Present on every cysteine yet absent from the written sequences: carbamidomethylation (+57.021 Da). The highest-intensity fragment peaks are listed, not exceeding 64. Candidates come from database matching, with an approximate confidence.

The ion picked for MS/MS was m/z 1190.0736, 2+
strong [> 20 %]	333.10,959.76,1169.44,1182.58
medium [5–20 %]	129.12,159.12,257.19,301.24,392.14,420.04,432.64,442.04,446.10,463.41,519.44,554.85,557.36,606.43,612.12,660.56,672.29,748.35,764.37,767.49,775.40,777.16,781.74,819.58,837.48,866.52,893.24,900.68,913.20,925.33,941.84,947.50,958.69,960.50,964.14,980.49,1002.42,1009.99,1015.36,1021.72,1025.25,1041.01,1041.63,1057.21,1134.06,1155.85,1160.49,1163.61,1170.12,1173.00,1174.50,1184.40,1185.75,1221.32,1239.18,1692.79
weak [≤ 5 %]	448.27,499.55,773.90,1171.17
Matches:
1. [Carbamyl]-AGKYPQPDDKAFQAAAASADWK - 35%
Measured neutral mass: 2378.133 Da
Marked peaks:
y1-18	129.12
imm. W	159.12
y2	333.10
b4-17	446.10
y3	448.27
b4	463.41
y4	519.44
y5	606.43
y7	748.35
b7-18	767.49
y8	819.58
b9	1015.36

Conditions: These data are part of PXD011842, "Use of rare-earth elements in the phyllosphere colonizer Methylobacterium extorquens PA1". Sample: Methylorubrum extorquens PA1. Experimental condition: strain: PA1; material: bacterial cells; setting: in planta (Arabidopsis thaliana phyllosphere). The proteins underwent trypsin digestion. Recorded with HCD fragmentation (instrument: Orbitrap Fusion). Fragment tolerance: 0.5 m/z.